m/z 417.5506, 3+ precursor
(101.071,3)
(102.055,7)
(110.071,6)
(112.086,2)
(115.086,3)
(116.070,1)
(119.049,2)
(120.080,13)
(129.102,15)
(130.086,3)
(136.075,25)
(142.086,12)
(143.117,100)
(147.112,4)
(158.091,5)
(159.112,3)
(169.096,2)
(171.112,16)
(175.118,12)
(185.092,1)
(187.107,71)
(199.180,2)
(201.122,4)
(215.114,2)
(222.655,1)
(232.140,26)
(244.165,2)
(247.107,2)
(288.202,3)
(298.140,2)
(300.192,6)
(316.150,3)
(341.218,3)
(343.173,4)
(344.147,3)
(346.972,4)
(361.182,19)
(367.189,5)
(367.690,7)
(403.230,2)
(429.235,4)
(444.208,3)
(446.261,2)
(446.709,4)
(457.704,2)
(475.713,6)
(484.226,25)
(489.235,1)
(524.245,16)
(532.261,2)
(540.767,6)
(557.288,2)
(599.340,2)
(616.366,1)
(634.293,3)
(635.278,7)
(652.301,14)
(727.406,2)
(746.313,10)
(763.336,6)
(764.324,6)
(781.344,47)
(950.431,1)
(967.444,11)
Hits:
- GLIK(cm)EQYEGR 75%
- none of these 25%
Identified fragments:
(101.071,3) imm. Q
(102.055,7) imm. E
(110.071,6) unassigned
(112.086,2) imm. R-NH3
(115.086,3) unassigned
(116.070,1) unassigned
(119.049,2) unassigned
(120.080,13) unassigned
(129.102,15) unassigned
(130.086,3) unassigned
(136.075,25) imm. Y
(142.086,12) unassigned
(143.117,100) a2+
(147.112,4) unassigned
(158.091,5) y1-NH3+
(159.112,3) unassigned
(169.096,2) unassigned
(171.112,16) b2+
(175.118,12) y1+
(185.092,1) unassigned
(187.107,71) unassigned
(199.180,2) unassigned
(201.122,4) unassigned
(215.114,2) y2-NH3+
(222.655,1) unassigned
(232.140,26) y2+
(244.165,2) unassigned
(247.107,2) unassigned
(288.202,3) unassigned
(298.140,2) internal K(cm)E-H2O
(300.192,6) internal IK(cm)
(316.150,3) internal K(cm)E
(341.218,3) unassigned
(343.173,4) y3-H2O+
(344.147,3) unassigned
(346.972,4) unassigned
(361.182,19) y3+
(367.189,5) unassigned
(367.690,7) unassigned
(403.230,2) unassigned
(429.235,4) internal IK(cm)E
(444.208,3) internal K(cm)EQ
(446.261,2) unassigned
(446.709,4) unassigned
(457.704,2) unassigned
(475.713,6) y7-NH3++
(484.226,25) y7++
(489.235,1) unassigned
(524.245,16) y4+
(532.261,2) unassigned
(540.767,6) y8++
(557.288,2) internal IK(cm)EQ
(599.340,2) b5+
(616.366,1) unassigned
(634.293,3) y5-H2O+
(635.278,7) y5-NH3+
(652.301,14) y5+
(727.406,2) unassigned
(746.313,10) unassigned
(763.336,6) y6-H2O+
(764.324,6) y6-NH3+
(781.344,47) y6+
(950.431,1) unassigned
(967.444,11) y7+

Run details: enzyme=trypsin. Instrument for these spectra: Orbitrap Exploris 480.